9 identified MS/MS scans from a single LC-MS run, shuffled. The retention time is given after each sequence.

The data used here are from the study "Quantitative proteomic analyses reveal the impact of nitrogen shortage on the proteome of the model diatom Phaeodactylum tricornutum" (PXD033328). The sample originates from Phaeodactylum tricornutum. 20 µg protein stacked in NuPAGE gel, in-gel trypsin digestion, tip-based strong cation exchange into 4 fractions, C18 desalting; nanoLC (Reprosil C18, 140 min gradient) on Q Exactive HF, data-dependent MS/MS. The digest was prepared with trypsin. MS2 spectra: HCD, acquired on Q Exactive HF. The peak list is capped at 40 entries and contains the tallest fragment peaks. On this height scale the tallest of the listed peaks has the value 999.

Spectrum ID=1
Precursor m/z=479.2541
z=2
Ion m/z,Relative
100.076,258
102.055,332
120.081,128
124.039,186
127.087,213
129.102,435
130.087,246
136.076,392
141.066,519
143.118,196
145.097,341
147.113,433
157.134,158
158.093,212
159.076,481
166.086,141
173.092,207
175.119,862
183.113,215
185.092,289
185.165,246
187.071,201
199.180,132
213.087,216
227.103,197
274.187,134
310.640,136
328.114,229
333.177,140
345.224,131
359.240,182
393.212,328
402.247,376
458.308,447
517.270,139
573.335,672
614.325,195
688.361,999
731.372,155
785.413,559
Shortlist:
1. ATPDDVALR (confident, 99%)
Annotated peaks: 175.119 (y1) | 359.240 (y3) | 458.308 (y4) | 573.335 (y5) | 688.361 (y6) | 785.413 (y7) | 393.212 (y7++) | 173.092 (b2) | 158.093 (y1-NH3) | 145.097 (a2) | 328.114 (int. PDD)
Recorded at 20.7 min

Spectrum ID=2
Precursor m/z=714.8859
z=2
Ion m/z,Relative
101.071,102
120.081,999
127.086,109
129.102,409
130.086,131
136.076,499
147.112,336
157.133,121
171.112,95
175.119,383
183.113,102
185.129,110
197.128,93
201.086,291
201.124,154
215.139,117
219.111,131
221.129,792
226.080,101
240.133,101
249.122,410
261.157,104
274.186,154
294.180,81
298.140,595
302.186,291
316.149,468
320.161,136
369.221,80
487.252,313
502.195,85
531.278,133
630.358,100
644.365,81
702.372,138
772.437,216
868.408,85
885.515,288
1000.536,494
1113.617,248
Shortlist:
1. DSILDIQLQEVR (confident, 99%)
Annotated peaks: 175.119 (y1) | 274.186 (y2) | 644.365 (y5) | 772.437 (y6) | 885.515 (y7) | 1000.536 (y8) | 1113.617 (y9) | 316.149 (b3) | 298.140 (b3-H2O) | 101.071 (imm(Q))
Recorded at 83.0 min

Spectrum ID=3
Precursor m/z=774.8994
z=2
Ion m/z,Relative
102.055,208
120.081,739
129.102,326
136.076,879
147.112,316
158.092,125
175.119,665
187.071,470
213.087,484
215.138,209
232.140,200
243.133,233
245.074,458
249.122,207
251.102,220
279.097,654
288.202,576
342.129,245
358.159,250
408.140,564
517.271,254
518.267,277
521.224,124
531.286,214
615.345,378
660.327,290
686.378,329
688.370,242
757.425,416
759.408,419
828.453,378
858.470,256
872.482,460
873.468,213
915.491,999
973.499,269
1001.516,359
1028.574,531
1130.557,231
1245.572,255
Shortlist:
1. YDELLSAAAPTELR (confident, 99%)
Annotated peaks: 175.119 (y1) | 288.202 (y2) | 615.345 (y5) | 686.378 (y6) | 757.425 (y7) | 828.453 (y8) | 915.491 (y9) | 1028.574 (y10) | 279.097 (b2) | 408.140 (b3) | 521.224 (b4) | 158.092 (y1-NH3) | 251.102 (a2) | 215.138 (int. EL-CO) | 243.133 (int. EL) | 245.074 (int. DE) | 358.159 (int. DEL) | 102.055 (imm(E)) | 136.076 (imm(Y))
Recorded at 66.4 min

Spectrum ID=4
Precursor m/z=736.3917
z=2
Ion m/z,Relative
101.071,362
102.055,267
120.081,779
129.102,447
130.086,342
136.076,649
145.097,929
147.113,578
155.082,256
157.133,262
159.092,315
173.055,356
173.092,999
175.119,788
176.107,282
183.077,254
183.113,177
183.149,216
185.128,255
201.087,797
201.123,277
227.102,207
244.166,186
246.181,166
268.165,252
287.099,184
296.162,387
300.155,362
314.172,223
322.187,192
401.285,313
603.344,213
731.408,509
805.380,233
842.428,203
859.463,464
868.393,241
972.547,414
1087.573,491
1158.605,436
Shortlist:
1. EALADLQQSDLLR (confident, 99%)
Annotated peaks: 175.119 (y1) | 401.285 (y3) | 603.344 (y5) | 731.408 (y6) | 859.463 (y7) | 972.547 (y8) | 1087.573 (y9) | 1158.605 (y10) | 201.087 (b2) | 314.172 (b3) | 842.428 (y7-NH3) | 183.077 (b2-H2O) | 296.162 (b3-H2O) | 102.055 (a1) | 173.092 (a2) | 157.133 (int. AL-CO) | 185.128 (int. AL) | 300.155 (int. LAD) | 101.071 (imm(Q))
Recorded at 66.4 min

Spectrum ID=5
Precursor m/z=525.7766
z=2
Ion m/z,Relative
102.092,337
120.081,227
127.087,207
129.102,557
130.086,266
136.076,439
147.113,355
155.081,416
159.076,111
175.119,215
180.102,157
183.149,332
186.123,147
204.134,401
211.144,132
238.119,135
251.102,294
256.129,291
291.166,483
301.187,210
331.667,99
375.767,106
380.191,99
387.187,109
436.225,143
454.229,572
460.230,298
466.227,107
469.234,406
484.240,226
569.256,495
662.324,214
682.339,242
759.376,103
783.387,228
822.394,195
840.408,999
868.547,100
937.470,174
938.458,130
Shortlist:
1. LPGTIDYSGK (confident, 99%)
Annotated peaks: 147.113 (y1) | 204.134 (y2) | 291.166 (y3) | 454.229 (y4) | 569.256 (y5) | 682.339 (y6) | 783.387 (y7) | 840.408 (y8) | 937.470 (y9) | 469.234 (y9++) | 211.144 (b2) | 129.102 (y1-H2O) | 130.086 (y1-NH3) | 186.123 (y2-H2O) | 822.394 (y8-H2O) | 460.230 (y9-H2O++) | 183.149 (a2) | 127.087 (int. PG-CO) | 155.081 (int. PG) | 159.076 (int. GT) | 238.119 (int. PGT-H2O) | 251.102 (int. YS) | 256.129 (int. PGT) | 387.187 (int. GTID) | 484.240 (int. PGTID) | 136.076 (imm(Y))
Recorded at 30.2 min

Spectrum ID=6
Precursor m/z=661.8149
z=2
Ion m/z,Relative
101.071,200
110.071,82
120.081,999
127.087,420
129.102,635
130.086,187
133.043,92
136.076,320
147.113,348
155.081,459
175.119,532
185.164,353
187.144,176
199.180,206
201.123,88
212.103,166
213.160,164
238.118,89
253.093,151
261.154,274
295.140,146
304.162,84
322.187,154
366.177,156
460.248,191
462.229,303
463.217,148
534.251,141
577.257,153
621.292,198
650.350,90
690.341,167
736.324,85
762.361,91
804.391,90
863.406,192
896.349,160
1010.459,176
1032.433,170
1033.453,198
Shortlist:
1. GPGTFTVEASDNK (confident, 99%)
Annotated peaks: 147.113 (y1) | 261.154 (y2) | 463.217 (y4) | 534.251 (y5) | 762.361 (y7) | 863.406 (y8) | 1010.459 (y9) | 155.081 (b2) | 212.103 (b3) | 129.102 (y1-H2O) | 130.086 (y1-NH3) | 295.140 (b4-H2O) | 127.087 (a2) | 201.123 (int. TV) | 120.081 (imm(F))
Recorded at 24.3 min

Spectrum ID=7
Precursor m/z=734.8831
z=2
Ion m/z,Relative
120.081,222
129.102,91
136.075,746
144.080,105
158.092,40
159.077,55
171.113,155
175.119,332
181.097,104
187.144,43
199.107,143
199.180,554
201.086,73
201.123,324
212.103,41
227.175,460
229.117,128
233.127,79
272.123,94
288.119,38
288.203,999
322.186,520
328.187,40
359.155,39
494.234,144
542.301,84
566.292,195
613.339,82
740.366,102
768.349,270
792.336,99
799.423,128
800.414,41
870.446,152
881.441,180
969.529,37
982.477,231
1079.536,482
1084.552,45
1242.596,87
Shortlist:
1. ILYPTLSDYDIR (probable, 90%)
Annotated peaks: 175.119 (y1) | 288.203 (y2) | 566.292 (y4) | 768.349 (y6) | 881.441 (y7) | 982.477 (y8) | 1079.536 (y9) | 1242.596 (y10) | 227.175 (b2) | 158.092 (y1-NH3) | 199.180 (a2) | 171.113 (int. PT-CO) | 181.097 (int. PT-H2O) | 199.107 (int. PT) | 201.123 (int. LS) | 229.117 (int. DI) | 136.075 (imm(Y))
Recorded at 78.7 min

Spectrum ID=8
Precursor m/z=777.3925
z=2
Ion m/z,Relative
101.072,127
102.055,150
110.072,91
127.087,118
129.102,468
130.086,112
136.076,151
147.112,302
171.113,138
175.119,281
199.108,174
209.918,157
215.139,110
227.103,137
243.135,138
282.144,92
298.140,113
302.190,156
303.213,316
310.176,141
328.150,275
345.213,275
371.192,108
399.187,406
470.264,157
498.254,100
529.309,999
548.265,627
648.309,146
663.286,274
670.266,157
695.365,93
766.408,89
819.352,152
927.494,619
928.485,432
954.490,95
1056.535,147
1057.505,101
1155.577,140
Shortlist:
1. TPEAVEPSVDPEKR (confident, 99%)
Annotated peaks: 175.119 (y1) | 303.213 (y2) | 529.309 (y4) | 927.494 (y8) | 1056.535 (y9) | 199.108 (b2) | 328.150 (b3) | 399.187 (b4) | 498.254 (b5) | 171.113 (a2) | 371.192 (a4) | 470.264 (a5) | 298.140 (int. PEA) | 102.055 (imm(E))
Recorded at 19.1 min

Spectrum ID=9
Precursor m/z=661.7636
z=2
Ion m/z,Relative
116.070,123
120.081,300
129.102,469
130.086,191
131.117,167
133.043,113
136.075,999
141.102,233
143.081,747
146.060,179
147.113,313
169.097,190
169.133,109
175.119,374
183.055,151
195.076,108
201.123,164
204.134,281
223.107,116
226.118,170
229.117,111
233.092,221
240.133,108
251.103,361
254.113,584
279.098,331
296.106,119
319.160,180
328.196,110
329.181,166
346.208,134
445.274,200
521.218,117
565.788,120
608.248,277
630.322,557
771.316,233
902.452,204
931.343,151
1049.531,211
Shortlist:
1. YDLC(cam)YSSDDGK (confident, 99%)
Annotated peaks: 147.113 (y1) | 204.134 (y2) | 319.160 (y3) | 521.218 (y5) | 608.248 (y6) | 771.316 (y7) | 931.343 (y8) | 279.098 (b2) | 129.102 (y1-H2O) | 130.086 (y1-NH3) | 251.103 (a2) | 133.043 (imm(C(cam))) | 136.075 (imm(Y))
Recorded at 26.2 min